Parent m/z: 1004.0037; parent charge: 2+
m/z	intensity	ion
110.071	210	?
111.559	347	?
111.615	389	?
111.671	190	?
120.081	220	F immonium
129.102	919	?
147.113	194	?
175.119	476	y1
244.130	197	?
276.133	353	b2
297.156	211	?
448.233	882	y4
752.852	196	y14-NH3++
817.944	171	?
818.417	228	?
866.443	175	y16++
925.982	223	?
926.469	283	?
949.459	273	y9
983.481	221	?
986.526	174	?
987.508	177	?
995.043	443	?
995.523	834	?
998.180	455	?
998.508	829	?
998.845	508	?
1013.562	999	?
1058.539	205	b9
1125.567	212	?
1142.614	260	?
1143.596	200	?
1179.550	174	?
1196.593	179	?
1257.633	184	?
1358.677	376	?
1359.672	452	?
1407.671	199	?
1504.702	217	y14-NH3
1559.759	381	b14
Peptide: FQPLPGFRDFAPADCAVR (tentative, 60%)
Precursor neutral mass: 2005.993 Da

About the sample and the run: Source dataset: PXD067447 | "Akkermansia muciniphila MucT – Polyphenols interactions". Sampled organism(s): Akkermansia muciniphila ATCC BAA-835. Experimental condition: strain: MucT (ATCC BAA-835); material: cells; medium: basal medium; treatment: vehicle control; time: 21 h. Proteins were digested with trypsin. Instrument: Orbitrap Exploris 480, HCD.